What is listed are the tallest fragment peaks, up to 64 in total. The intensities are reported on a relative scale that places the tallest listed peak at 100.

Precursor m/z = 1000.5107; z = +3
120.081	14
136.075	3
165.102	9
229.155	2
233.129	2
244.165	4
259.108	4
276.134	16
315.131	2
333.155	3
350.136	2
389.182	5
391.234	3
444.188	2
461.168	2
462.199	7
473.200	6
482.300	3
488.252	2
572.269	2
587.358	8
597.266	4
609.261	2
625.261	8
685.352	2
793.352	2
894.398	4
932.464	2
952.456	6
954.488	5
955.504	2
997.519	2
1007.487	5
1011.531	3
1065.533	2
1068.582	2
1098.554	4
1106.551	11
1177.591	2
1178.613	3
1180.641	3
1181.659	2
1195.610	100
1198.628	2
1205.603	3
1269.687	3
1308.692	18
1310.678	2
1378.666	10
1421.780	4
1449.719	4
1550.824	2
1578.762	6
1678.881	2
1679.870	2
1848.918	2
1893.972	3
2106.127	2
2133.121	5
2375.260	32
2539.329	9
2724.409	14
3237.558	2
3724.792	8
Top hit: FQGEYPATLVSQGAEIIPSGTEHPVFPK, probability 99%
Modifications: none
Chemical formula: C138H207N33O42
Theoretical neutral mass: 2998.5076 Da
Error: +0.9 ppm
Explained intensity: 74%
Bond coverage: 19 of 27
Protein's organism: Homo sapiens
Measured neutral mass: 2998.510 Da
Residues the ladder does not order: F1-Q2, P6-A7, S11-Q12, G20-H23, P24-V25, P27-K28
Fragment ions: 120.081: Imm-F | 136.075: Imm-Y | 244.165: y2 | 259.108: b2-NH3 | 276.134: b2 | 315.131: QGE internal | 333.155: b3 | 350.136: GEY internal | 391.234: y3 | 444.188: b4-H2O | 462.199: b4 | 482.300: PATLV internal | 587.358: y5 | 597.266: a5 | 609.261: PSGTEH internal | 625.261: b5 | 793.352: b7 | 894.398: b8 | 1007.487: b9 | 1011.531: y9 | 1098.554: y10 | 1106.551: b10 | 1177.591: y11-H2O | 1195.610: y11 | 1308.692: y12 | 1378.666: b13 | 1421.780: y13 | 1550.824: y14 | 1678.881: y16 | 1893.972: y18 | 2106.127: y20 | 2375.260: y23 | 2724.409: y26

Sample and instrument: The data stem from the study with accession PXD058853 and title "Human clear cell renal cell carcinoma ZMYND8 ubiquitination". The analysed material came from Homo sapiens. Conditions of this sample: strain: HEK293T; material: cell lysate immunoprecipitate; genotype: overexpression of tagged ZMYND8, ubiquitin and SPOP. The protease used was trypsin. The measurements were made on LTQ Orbitrap Elite. Processing: isotope clusters collapsed and converted to charge 1; other peaks left as measured.